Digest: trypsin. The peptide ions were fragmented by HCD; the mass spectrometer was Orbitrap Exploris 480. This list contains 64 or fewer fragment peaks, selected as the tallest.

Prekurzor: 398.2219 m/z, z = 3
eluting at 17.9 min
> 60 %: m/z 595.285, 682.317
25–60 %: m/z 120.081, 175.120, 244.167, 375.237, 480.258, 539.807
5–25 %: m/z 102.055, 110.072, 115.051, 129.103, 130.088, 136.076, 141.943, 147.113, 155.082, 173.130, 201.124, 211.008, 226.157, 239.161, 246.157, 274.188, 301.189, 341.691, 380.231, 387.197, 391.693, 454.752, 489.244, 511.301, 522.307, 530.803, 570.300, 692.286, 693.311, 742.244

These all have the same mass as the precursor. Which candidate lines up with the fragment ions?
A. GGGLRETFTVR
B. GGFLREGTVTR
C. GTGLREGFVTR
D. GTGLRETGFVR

A, which is GGGLRETFTVR. Counting the matched b and y ions gives 9 for A, 4 for B, 3 for C and 2 for D.

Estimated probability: 0.99
Fragment matches: {"immonium E": 102.06, "b2": 115.05, "immonium F": 120.08, "y1": 175.12, "y2": 274.19, "y3": 375.24, "y7²⁺": 454.75, "y8²⁺": 511.30, "y4": 522.31, "y9-H2O²⁺": 530.80, "y9²⁺": 539.81, "b6": 570.30}